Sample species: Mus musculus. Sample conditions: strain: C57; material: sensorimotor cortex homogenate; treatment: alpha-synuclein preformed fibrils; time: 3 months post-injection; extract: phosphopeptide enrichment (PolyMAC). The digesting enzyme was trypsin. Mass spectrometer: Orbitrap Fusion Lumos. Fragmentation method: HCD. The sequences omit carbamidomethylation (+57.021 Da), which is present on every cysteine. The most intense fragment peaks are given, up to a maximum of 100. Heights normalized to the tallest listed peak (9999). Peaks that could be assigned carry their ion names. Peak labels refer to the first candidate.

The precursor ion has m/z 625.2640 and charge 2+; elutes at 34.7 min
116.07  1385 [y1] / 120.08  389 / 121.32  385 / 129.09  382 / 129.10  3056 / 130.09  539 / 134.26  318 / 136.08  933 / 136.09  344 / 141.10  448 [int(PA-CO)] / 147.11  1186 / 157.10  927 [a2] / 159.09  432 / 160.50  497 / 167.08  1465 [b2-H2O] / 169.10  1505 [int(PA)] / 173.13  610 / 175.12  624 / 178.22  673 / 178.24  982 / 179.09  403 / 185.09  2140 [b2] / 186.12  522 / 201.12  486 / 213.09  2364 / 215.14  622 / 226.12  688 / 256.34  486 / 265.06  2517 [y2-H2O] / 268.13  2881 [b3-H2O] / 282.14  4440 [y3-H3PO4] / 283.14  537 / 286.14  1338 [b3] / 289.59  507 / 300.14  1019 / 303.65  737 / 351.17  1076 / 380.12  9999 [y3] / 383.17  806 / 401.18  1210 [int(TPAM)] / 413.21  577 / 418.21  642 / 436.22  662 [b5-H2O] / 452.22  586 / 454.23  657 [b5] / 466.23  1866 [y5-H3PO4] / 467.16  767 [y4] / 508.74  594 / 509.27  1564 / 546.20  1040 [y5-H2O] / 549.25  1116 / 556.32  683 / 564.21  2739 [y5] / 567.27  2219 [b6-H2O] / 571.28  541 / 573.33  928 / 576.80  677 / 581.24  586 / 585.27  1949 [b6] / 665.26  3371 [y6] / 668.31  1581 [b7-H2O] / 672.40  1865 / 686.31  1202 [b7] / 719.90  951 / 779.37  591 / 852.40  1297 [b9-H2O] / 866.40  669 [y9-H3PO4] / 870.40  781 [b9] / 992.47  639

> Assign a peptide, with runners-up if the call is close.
{"PSTPAMTPSPS(+79.97)P": "secure"}

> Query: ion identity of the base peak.
Peak m/z 380.12 -> y3: the last 3 residues (PSP), charge 1+.

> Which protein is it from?
Copine-6 (Cpne6, Q9Z140), residues 546 to 557.